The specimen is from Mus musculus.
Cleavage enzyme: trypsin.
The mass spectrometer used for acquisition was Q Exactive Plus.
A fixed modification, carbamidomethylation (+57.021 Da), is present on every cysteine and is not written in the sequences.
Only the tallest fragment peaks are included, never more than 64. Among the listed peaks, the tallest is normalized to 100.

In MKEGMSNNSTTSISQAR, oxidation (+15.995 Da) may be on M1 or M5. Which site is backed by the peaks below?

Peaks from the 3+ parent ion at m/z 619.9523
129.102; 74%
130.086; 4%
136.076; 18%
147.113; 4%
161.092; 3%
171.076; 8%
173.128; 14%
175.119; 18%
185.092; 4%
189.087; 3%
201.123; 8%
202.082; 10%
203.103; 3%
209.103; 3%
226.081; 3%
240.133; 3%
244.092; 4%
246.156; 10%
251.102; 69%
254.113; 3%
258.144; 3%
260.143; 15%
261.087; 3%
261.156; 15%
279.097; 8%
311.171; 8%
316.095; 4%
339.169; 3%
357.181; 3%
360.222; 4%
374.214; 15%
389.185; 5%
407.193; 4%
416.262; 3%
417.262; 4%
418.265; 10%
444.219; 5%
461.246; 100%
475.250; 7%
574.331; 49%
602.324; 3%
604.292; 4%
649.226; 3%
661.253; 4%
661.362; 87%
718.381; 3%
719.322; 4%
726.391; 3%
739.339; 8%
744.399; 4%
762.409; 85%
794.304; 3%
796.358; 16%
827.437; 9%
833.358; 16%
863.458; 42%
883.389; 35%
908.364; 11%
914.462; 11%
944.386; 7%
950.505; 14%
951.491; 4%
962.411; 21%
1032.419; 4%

ion(s): b2 at 260.143 and b3 at 389.185 | fits: M5 | does not fit: M1. M5 is the modified position, so the peptide reads MKEGM(ox)SNNSTTSISQAR.

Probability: 98%
Annotated peaks: [(161.092, "internal-ST-CO"), (171.076, "internal-ST-H2O"), (173.128, "internal-SI-CO"), (175.119, "y1"), (185.092, "internal-TT-H2O"), (189.087, "internal-ST"), (201.123, "internal-SI"), (202.082, "internal-SN"), (203.103, "internal-TT"), (240.133, "internal-KE-H2O"), (246.156, "y2"), (258.144, "internal-KE"), (260.143, "b2"), (374.214, "y3"), (389.185, "b3"), (444.219, "y4-NH3"), (461.246, "y4"), (574.331, "y5"), (661.362, "y6"), (744.399, "y7-H2O"), (762.409, "y7"), (833.358, "b16-H2O^2+"), (863.458, "y8"), (908.364, "b8")]